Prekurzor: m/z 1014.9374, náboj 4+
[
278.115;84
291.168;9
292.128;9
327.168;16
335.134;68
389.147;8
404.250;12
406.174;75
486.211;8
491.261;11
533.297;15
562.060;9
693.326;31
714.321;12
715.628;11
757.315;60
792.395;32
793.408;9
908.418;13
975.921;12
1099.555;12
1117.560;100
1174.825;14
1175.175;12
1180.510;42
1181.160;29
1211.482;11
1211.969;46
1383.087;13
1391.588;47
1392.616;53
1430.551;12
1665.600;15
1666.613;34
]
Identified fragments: {"y3": 291.168, "y4": 404.250, "y5": 533.297, "y6": 693.326, "y7": 792.395, "y10": 1117.560, "y25++": 1391.588, "b2": 278.115, "b3": 335.134, "b4": 406.174, "y10-H2O": 1099.555, "y25-NH3++": 1383.087, "b4-NH3": 389.147, "internal YGA": 292.128, "internal PQT": 327.168, "internal PQTWED": 757.315}
Match: NYGAIPQTWEDPGHNDKHTGC[Carbamidomethyl]C[Carbamidomethyl]GDNDPIDVC[Carbamidomethyl]EIGSK
Certainty: good, 90%
Molecular formula: C168H250N50O62S3 | Calculated mass: 4055.7109 Da | Precursor error: +2.4 ppm | Bond coverage: 10 of 35 | Order taken from the database: N1-Y2, I5-D11, P12-D26, P27-D29, G34-K36

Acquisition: The origin of the sample is Homo sapiens. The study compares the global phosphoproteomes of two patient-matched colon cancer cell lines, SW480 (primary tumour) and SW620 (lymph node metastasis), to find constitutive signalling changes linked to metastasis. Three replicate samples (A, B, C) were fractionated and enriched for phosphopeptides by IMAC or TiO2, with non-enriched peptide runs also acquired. Sample conditions: material: cultured colon cancer cells; method: Q Exactive LC-MS/MS. The spectra were recorded with HCD fragmentation.